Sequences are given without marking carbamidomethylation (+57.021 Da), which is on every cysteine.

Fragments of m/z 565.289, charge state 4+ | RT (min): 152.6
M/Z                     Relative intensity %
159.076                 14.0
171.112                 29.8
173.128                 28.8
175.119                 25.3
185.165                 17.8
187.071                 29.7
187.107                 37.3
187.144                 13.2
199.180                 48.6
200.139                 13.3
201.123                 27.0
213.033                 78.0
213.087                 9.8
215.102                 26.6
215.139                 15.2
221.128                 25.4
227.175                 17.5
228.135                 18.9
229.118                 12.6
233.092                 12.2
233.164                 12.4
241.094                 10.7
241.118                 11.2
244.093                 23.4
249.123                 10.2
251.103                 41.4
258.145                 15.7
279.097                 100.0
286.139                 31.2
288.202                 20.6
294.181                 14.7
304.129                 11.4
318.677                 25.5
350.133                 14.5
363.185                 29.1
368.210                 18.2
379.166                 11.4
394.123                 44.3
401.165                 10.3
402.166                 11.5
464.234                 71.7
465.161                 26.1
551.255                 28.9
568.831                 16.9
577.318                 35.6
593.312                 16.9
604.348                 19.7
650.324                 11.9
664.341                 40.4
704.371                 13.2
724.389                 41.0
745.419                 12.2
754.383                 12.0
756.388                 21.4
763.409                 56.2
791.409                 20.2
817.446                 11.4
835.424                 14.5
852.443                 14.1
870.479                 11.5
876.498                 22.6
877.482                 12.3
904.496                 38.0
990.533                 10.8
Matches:
1) LGEHNIVINEGTEQFITSEK, 0.99
Modifications: none; Monoisotopic mass: 2257.1226 Da; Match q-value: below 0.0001; Observed mass: 2257.127 Da; Order not shown by the fragments: L1-G2, E3-N5, E10-E13, S18-K20
Marked peaks: [(464.234, "y4"), (763.409, "b7"), (724.389, "y6"), (664.341, "b6"), (577.318, "y5"), (171.112, "b2"), (363.185, "y3"), (551.255, "b5"), (876.498, "b8"), (258.145, "y2-H2O"), (835.424, "y7-NH3"), (852.443, "y7"), (990.533, "b9")]

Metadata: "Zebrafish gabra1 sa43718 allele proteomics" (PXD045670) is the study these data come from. Taxon: Danio rerio. Sample details: material: whole brain homogenate. Digestion: trypsin. For these measurements the instrument was Q Exactive.